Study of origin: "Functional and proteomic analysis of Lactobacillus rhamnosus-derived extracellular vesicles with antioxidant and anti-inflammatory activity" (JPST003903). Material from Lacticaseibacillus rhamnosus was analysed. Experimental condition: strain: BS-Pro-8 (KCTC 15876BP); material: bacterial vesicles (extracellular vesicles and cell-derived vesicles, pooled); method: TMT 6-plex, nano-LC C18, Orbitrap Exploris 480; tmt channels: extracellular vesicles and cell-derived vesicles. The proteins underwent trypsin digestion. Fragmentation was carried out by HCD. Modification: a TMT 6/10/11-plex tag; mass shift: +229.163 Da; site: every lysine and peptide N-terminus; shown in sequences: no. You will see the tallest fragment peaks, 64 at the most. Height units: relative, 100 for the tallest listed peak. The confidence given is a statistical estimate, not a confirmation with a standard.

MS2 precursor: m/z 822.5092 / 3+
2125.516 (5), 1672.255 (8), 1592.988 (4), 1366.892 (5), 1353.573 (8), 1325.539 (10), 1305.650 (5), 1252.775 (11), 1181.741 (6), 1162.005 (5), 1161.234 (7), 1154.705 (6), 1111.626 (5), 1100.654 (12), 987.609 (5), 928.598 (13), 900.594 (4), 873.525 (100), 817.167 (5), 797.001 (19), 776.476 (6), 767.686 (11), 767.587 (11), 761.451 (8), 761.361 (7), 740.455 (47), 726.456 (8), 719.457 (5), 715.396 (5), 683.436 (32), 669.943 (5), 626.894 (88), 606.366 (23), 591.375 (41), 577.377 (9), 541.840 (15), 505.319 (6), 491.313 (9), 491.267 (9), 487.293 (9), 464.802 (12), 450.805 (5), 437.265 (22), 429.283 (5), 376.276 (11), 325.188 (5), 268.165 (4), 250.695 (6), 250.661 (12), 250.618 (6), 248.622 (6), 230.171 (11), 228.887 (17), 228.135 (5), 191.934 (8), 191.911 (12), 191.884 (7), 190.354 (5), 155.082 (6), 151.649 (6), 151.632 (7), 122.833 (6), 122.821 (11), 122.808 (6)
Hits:
#1 KGVNAPGVAINLPGITEK (prob. 99%)
Mods: only the fixed ones | Molecular formula: C103[13C]12H196N25[15N]3O30 | Error: +2.9 ppm | Explained intensity: 64% | Bond coverage: 13 of 17 | Protein's organism: Lacticaseibacillus rhamnosus
Assignments:
- 155.08: internal-PG
- 228.14: internal-IN
- 230.17: cleaved tag
- 268.17: internal-LPG
- 325.19: internal-NLP
- 376.28: y1
- 429.28: b4++
- 437.27: y6++
- 464.80: b5++
- 505.32: y2
- 541.84: b7++
- 591.38: b8++
- 606.37: y3
- 626.89: b9++
- 683.44: b10++
- 719.46: y4
- 740.46: b11++
- 776.48: y5
- 797.00: b12++
- 873.53: y6
- 928.60: b5
- 1100.65: y8
- 1181.74: b8
- 1252.78: b9
- 1592.99: b12